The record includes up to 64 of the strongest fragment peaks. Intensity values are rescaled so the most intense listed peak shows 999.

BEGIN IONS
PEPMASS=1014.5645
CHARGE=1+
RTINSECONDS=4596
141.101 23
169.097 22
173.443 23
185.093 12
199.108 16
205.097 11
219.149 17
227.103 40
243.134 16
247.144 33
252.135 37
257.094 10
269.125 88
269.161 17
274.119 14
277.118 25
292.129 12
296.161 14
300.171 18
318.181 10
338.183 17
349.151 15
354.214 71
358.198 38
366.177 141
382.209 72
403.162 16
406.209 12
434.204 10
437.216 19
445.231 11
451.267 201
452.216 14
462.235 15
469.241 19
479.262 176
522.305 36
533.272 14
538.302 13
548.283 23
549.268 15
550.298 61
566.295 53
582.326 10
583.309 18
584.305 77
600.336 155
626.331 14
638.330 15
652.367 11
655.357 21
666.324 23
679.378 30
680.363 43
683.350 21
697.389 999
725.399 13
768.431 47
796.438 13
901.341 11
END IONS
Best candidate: FVAPPGNISL
Confidence: 99%
Elemental formula: C48H75N11O13 | Calculated monoisotopic mass: 1013.5546 Da | Mass error: +2.6 ppm | From protein: Glutamyl-tRNA(Gln) amidotransferase subunit C, mitochondrial (GATC, O43716) | Protein positions: 115-124
Assigned peaks: AP-CO internal at 141.101, AP internal at 169.097, a2 at 219.149, b2 at 247.144, PPG internal at 252.135, PGN internal at 269.125, b3 at 318.181, PPGN internal at 366.177, PGNI internal at 382.209, PGNIS internal at 469.241, PPGNI internal at 479.262, PPGNIS internal at 566.295, y6-H2O at 582.326, y6-NH3 at 583.309, y6 at 600.336, a7 at 655.357, b7-NH3 at 666.324, y7-H2O at 679.378, y7-NH3 at 680.363, b7 at 683.350, y7 at 697.389, y8 at 768.431, b8 at 796.438

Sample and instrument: The sample material stems from Homo sapiens. Prep note: protease digestion skipped. Instrument | Orbitrap Fusion.